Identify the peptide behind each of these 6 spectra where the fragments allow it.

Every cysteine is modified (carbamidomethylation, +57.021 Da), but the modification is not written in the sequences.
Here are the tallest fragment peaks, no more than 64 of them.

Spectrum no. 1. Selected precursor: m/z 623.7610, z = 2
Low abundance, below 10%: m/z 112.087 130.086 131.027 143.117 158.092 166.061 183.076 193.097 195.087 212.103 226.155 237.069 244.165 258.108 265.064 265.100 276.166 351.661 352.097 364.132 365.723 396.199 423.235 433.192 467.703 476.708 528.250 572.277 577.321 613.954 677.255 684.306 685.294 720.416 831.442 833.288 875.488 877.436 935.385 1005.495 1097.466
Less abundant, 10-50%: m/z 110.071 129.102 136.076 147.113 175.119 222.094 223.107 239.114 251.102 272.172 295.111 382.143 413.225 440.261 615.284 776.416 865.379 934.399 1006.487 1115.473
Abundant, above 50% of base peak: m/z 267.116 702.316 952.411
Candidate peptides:
#1 MYSYSSDHTR | 0.99
Monoisotopic mass: 1245.5084 Da
Error: -0.8 ppm
Taxon: Homo sapiens
Observed mass: 1245.507 Da
Explained peaks: y8+ 952.41, a2+ 267.12, y6+ 702.32, y3+ 413.23, imm(Y) 136.08, y7+ 865.38, y1+ 175.12, int. YS-CO 223.11, y9+ 1115.47, y5+ 615.28, b2+ 295.11, int. YS 251.10, imm(H) 110.07, b3+ 382.14, y8-H2O+ 934.40, int. HT 239.11, b3-H2O+ 364.13, y2+ 276.17, y4+ 528.25, y8-NH3+ 935.39, y6-H2O+ 684.31, y6++ 351.66, y7++ 433.19, y9-H2O+ 1097.47, y8++ 476.71, y3-NH3+ 396.20, y1-NH3+ 158.09, y6-NH3+ 685.29, imm(R-NH3) 112.09, y8-H2O++ 467.70
Likely co-fragmented peptide: EAGLVAQHPPAR (2+, m/z 623.34): b3+ 258.11, y4+ 440.26, y5+ 577.32, y7+ 776.42, y8+ 875.49

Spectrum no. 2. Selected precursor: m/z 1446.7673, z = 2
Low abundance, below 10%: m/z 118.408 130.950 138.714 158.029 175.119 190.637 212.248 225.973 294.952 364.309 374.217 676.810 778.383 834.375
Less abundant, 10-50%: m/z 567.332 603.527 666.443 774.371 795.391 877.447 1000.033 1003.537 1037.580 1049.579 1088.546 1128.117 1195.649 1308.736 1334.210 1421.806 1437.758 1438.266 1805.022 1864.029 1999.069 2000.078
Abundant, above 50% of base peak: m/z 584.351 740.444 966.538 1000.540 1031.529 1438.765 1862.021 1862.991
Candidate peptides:
#1 NLTYFGVVHGPSAQLLSAAPEGVPLAQR | 0.90
Monoisotopic mass: 2891.5294 Da
Error: -3.2 ppm
Taxon: Homo sapiens
Observed mass: 2891.520 Da
Explained peaks: precursor-NH3++ 13C 1438.77, y9+ 966.54, y5+ 584.35, y19+ 1862.02, b9+ 1031.53, y7+ 740.44, y20++ 13C 1000.54, precursor-NH3++ 1438.27, y10+ 1037.58, y12+ 1195.65, y18+ 1805.02, y20++ 1000.03, y14+ 1421.81, y21++ 1049.58, b10+ 1088.55, precursor-H2O++ 1437.76, y20+ 1999.07, b8-NH3+ 877.45, b7+ 795.39, y13+ 1308.74, b20-H2O++ 1003.54, y5-NH3+ 567.33, b7-NH3+ 778.38, y3+ 374.22, y1+ 175.12

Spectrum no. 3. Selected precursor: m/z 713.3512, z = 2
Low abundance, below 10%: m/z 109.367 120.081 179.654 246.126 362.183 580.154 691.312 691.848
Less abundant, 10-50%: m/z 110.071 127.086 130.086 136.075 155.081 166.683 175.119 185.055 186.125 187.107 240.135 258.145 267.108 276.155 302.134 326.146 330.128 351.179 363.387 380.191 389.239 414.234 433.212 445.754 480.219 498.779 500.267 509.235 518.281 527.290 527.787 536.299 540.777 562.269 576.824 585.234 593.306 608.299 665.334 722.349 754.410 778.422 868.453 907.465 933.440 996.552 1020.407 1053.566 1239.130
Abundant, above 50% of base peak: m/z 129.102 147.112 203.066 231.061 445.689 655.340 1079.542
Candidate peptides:
#1 [Carbamyl]-DDVGKNVHELEK | 0.99
Monoisotopic mass: 1424.6896 Da
Error: -1.2 ppm
Observed mass: 1424.688 Da
Explained peaks: y1-H2O+ 129.10, y5+ 655.34, y1+ 147.11, y9+ 1053.57, y7+ 868.45, y4+ 518.28, y1-NH3+ 130.09, y3+ 389.24, y2-H2O+ 258.15, y2+ 276.16, imm(H) 110.07, y6+ 754.41, int. HEL 380.19, int. NVHE 480.22, int. HELE 509.24, int. NVH 351.18, y9++ 13C 527.79, y9++ 527.29, y10++ 576.82, y4-H2O+ 500.27, y8+ 996.55, y8++ 498.78, int. HEL-H2O 362.18

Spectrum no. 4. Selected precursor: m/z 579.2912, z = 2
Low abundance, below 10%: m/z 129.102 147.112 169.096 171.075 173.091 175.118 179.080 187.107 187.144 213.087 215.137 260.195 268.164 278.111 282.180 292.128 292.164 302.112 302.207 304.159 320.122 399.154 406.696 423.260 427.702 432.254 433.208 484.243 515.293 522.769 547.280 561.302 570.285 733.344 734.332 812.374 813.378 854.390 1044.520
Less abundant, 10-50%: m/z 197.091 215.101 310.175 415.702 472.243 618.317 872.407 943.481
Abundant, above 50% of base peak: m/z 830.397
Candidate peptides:
#1 [Acetyl]-ATLPDADKER | 0.99
Monoisotopic mass: 1156.5724 Da
Error: -3.9 ppm
Taxon: Homo sapiens
Observed mass: 1156.568 Da
Explained peaks: y7+ 830.40, y7++ 415.70, b2-H2O+ 197.09, b2+ 215.10, y8+ 943.48, y8++ 472.24, b3-H2O+ 310.18, y5+ 618.32, y6+ 733.34, a2+ 187.11, precursor-H2O++ 570.29, y3+ 432.25, y1+ 175.12, int. TL-CO 187.14, y9+ 1044.52, int. PD 213.09, y9++ 522.77, y4+ 547.28, y2+ 304.16, int. TL 215.14, y7-H2O++ 406.70

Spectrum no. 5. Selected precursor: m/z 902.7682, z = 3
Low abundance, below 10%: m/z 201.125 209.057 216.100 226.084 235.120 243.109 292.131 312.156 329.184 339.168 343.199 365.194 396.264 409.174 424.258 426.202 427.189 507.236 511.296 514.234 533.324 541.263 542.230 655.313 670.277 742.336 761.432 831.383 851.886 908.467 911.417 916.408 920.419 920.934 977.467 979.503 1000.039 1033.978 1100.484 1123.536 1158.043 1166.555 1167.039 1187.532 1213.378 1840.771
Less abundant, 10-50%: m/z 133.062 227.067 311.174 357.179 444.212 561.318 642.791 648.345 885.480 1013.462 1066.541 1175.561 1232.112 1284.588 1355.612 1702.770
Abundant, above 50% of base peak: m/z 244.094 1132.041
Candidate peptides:
#1 NQ[Deamidated]LSPVNIHPSYAPSSPSSSNSGSYK | 0.55
#2 N[Deamidated]QLSPVNIHPSYAPSSPSSSNSGSYK | 0.40
Localization is not certain.
Taxon: Homo sapiens
Observed mass: 2705.283 Da
Explained peaks, assuming the first: b2+ 244.09, y22++ 1132.04, y23++ 1175.56, y24++ 1232.11, y17+ 1702.77, b3+ 357.18, y10+ 1013.46, y13+ 1284.59, b4+ 444.21, b2-NH3+ 227.07, y13++ 642.79, int. PVNIH 561.32, y14+ 1355.61, int. PVN 311.17, b4-NH3+ 427.19, b2-H2O+ 226.08, y22-NH3++ 1123.54, y12+ 1187.53, int. LS 201.13, int. PVNI 424.26, y11-NH3++ 542.23, y20++ 1033.98, y10++ 507.24, b5+ 541.26, y11+ 1100.48, a2+ 216.10, y9+ 916.41, y18++ 920.42, b4-H2O+ 426.20, y18-H2O++ 911.42, y23-H2O++ 1166.56, y7+ 742.34, int. NIH 365.19, y23-NH3++ 1167.04, y17++ 851.89, int. HP 235.12, b3-H2O+ 339.17, y6+ 655.31, a3+ 329.18

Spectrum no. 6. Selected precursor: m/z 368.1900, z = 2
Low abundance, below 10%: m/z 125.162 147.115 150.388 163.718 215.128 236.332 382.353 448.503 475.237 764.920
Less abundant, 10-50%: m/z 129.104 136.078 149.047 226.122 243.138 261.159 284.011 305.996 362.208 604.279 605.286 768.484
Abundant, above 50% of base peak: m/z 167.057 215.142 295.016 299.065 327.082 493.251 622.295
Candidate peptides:
#1 LEMTNK | 0.99
Monoisotopic mass: 734.3633 Da
Error: +2.9 ppm
Observed mass: 734.365 Da
Explained peaks: a2+ 215.14, y4+ 493.25, y5+ 622.30, y3+ 362.21, y2+ 261.16, b2+ 243.14, y1-H2O+ 129.10, y5-H2O+ 604.28, y4-H2O+ 475.24, y1+ 147.12

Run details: This one is from Homo sapiens. Digestion protease: trypsin. MS/MS fragmentation: HCD.